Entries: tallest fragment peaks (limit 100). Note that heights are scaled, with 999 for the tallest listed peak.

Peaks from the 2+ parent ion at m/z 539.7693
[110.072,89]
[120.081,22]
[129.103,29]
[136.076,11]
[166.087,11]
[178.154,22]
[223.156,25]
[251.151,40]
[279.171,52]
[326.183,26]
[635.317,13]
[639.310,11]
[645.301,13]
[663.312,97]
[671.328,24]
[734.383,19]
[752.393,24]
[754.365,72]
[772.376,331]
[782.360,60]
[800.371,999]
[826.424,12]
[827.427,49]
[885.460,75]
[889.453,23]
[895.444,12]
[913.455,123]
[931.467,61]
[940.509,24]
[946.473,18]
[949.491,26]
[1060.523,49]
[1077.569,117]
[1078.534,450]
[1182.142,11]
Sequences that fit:
1. EERTFHIF, 0.99
PTMs: none | Chemical formula: C50H71N13O14 | Calculated monoisotopic mass: 1077.5243 Da | Precursor mass error: -0.3 ppm | Bond coverage: 4 of 7 | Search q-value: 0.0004 | Source protein: Myosin-9 (MYH9, P35579) | Species: Homo sapiens | Neutral mass: 1077.524 Da | Order not fixed by the main ion series: E2-F5
Peak labels: 110.07 [imm. H]; 120.08 [imm. F]; 166.09 [y1]; 223.16 [int HI-CO]; 251.15 [int HI]; 279.17 [y2]; 635.32 [a5]; 645.30 [b5-H2O]; 663.31 [b5]; 772.38 [a6]; 782.36 [b6-H2O]; 800.37 [b6]; 885.46 [a7]; 895.44 [b7-H2O]; 913.46 [b7]; 949.49 [y7]; 1078.53 [prec]

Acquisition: Sample from Homo sapiens. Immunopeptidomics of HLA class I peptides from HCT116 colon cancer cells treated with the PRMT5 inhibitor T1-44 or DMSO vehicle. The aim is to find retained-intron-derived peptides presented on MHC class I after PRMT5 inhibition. Sample details: strain: HCT116; material: colon cancer cells. No protease was added before measurement. Instrument of acquisition: Orbitrap Fusion Lumos.